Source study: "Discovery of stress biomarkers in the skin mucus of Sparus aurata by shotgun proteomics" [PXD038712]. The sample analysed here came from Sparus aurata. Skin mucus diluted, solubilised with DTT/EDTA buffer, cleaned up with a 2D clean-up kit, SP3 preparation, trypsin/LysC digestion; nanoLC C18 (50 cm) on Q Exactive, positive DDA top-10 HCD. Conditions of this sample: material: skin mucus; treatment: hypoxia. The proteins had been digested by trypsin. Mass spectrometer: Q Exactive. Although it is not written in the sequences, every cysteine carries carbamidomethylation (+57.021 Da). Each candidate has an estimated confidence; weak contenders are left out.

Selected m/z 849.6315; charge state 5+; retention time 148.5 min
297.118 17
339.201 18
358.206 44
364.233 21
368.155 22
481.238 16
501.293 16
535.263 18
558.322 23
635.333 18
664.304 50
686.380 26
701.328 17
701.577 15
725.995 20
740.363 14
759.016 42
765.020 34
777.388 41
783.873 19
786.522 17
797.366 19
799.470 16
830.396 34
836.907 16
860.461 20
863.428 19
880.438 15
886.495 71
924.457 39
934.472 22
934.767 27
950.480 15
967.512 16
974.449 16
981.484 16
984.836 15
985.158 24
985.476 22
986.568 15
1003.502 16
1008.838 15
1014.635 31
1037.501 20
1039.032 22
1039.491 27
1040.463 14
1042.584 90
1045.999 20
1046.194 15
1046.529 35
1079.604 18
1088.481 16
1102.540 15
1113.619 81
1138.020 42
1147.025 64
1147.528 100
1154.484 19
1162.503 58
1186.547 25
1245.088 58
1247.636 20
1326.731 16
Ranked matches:
1. LHLHPSSCHGWIVGEHGDSSVPVWSGVNVAGVSLQSLNPK (fairly high)
Modifications: only the fixed ones
Theoretical neutral mass: 4243.1021 Da
Share of listed intensity explained: 45%
Bonds covered: 13 of 39
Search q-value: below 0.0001
Protein match: L-lactate dehydrogenase (LDHA, A0A671XTK9)
Protein positions: 203-242
Interpreted peaks:
y3 +NPK	358.21
y5 +SL	558.32
y6 +Q	686.38
y7 +L	799.47
y8 +S	886.50
y10 +GV	1042.58
y11 +A	1113.62
y13 +NV	1326.73
b3 +LHL	364.23
b4 +H	501.29
b21++	1147.03
b21+++	765.02
b22+++ +P	797.37
b23++ +V	1245.09
b23+++	830.40
b20-H2O++	1088.48
b21-H2O++	1138.02
b22-H2O++	1186.55
b21++ isotope	1147.53